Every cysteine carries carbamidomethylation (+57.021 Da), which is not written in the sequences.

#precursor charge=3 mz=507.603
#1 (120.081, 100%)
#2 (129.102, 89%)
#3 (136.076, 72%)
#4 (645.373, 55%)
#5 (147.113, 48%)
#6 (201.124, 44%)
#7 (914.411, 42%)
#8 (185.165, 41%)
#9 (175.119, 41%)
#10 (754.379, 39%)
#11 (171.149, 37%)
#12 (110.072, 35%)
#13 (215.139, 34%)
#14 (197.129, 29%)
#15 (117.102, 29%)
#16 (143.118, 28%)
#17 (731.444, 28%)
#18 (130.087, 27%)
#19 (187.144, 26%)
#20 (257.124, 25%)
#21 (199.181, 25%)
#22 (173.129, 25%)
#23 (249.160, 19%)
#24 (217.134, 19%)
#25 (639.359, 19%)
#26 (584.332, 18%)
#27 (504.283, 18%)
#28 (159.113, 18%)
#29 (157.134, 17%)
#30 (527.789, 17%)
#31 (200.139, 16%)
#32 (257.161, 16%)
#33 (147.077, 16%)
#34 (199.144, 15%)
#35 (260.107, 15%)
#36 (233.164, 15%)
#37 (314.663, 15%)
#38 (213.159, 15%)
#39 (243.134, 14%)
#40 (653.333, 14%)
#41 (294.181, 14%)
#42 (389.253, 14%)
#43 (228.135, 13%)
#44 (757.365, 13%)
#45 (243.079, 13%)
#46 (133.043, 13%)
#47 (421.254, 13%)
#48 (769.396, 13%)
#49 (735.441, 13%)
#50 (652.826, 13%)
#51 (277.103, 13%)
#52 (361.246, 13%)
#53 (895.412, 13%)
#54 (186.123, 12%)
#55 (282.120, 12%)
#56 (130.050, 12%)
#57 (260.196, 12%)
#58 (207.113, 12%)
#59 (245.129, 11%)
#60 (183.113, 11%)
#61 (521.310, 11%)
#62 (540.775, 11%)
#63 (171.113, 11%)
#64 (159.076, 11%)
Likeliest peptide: VVELGKDEFN(deam)TLR
How sure: likely, 70%
Other possibilities: -
Precursor neutral mass: 1519.787 Da
Fragment ions: y1 175.119; y3 389.253; y4 504.283; y7 895.412; y9++ 540.775; b2 199.144; y3-H2O++ 186.123; y11-H2O++ 652.826; a2 171.149; imm(F) 120.081; y11-H2O++ iso1 653.333

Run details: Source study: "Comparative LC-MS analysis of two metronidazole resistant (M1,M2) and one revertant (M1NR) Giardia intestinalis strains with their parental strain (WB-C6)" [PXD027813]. Sample origin: Giardia lamblia ATCC 50803. Proteins were digested with trypsin. Acquisition details: instrument Q Exactive Plus, fragmentation HCD.